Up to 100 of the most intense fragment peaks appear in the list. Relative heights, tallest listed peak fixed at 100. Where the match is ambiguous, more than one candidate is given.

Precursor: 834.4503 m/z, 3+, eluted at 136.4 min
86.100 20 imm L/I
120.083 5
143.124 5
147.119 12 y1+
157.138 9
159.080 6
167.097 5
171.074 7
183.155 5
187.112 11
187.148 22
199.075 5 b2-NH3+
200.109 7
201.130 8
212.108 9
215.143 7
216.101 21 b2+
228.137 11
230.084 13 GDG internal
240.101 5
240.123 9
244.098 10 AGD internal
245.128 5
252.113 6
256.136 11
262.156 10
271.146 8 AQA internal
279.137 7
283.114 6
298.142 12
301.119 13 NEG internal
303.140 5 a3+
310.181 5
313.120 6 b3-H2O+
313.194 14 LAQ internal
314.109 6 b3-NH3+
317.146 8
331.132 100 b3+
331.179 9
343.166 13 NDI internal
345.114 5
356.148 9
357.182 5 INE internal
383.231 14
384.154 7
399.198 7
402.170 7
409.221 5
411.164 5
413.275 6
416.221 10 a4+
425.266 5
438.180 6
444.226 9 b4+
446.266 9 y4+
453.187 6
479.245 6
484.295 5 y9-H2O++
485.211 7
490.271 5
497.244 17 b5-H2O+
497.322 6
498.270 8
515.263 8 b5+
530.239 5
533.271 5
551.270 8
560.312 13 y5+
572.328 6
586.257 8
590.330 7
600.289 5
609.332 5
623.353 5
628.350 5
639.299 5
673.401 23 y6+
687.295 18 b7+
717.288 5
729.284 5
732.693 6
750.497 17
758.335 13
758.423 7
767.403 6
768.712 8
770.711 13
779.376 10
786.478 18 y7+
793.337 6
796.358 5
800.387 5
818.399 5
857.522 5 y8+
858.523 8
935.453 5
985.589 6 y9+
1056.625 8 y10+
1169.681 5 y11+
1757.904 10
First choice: TNDIAGDGTTTATILAQAIINEGLK - near certain, 99%
Mods: none
Formula: C106H181N29O40
Monoisotopic mass: 2500.3021 Da
Matched intensity: 44%
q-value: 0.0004
Precursor neutral mass: 2500.329 Da

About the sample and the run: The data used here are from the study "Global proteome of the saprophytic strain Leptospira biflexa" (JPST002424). Recorded for this sample: organism: Leptospira biflexa; strain: serovar Patoc strain Patoc 1 (Paris); fraction: gel section 9. The digest was prepared with trypsin. What were the spectra measured on? Q Exactive.